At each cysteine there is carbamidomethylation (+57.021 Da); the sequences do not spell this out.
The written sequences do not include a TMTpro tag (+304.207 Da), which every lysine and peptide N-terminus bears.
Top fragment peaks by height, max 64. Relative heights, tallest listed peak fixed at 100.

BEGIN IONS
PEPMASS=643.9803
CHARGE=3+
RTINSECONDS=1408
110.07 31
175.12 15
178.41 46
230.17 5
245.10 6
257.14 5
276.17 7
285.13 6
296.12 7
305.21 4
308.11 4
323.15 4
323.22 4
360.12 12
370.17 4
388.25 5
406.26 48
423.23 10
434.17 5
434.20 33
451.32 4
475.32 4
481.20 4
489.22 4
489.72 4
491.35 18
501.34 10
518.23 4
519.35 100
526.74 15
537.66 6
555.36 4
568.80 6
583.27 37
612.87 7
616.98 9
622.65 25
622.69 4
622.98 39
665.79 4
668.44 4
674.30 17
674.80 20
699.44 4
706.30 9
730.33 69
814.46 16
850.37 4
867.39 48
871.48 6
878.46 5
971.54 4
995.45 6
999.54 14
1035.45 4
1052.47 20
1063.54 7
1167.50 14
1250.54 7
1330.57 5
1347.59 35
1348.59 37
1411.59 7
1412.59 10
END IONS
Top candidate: TIPM[Oxidation]DGQHFCFTR
ID confidence: 99%
Formula: C78[13C]7H129N21[15N]2O24S2
Theoretical neutral mass: 1928.9198 Da
Precursor mass error: -0.4 ppm
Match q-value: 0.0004
Protein match: Aldehyde dehydrogenase X, mitochondrial (ALDH1B1, P30837)
Position in protein: 160-172
Taxon: Homo sapiens
Neutral mass: 1928.919 Da
Peak assignments: 110.07 Imm-H | 175.12 y1 | 245.10 internal-PM[Oxidation] | 257.14 internal-HF-CO | 276.17 y2 | 285.13 internal-HF | 305.21 tag ion | 308.11 internal-FC | 323.15 internal-GQH | 360.12 internal-PM[Oxidation]D | 406.26 b1 | 423.23 y3 | 434.20 y6^2+ | 489.22 y7-H2O^2+ | 489.72 y7-NH3^2+ | 491.35 a2 | 501.34 b2-H2O | 518.23 y8-NH3^2+ | 519.35 b2 | 526.74 y8^2+ | 583.27 y4 | 622.65 parent-CH4SO^3+ | 622.98 parent-CH4SO^3+ M+1 | 674.30 y11-CH4SO^2+ | 674.80 y11-CH4SO^2+ M+1 | 699.44 b4-CH4SO | 706.30 y11^2+ | 730.33 y5 | 814.46 b5-CH4SO | 850.37 y6-NH3 | 867.39 y6 | 871.48 b6-CH4SO | 878.46 b5 | 995.45 y7 | 999.54 b7-CH4SO | 1035.45 y8-NH3 | 1052.47 y8 | 1063.54 b7 | 1167.50 y9 | 1250.54 y10-CH4SO | 1347.59 y11-CH4SO | 1348.59 y11-CH4SO M+1 | 1411.59 y11 | 1412.59 y11 M+1

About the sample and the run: Taxonomy: Homo sapiens. The sample: strain: HCT116; material: cell lysate; extract: soluble fraction after 48-58 °C heat gradient; multiplexed treatments: water control, O-acetyl-ADP-ribose, ADP-ribose, nicotinamide, NAD, AMP (1 mM each). Digested with trypsin. The spectra come from Orbitrap Fusion Lumos, and fragmentation was by HCD.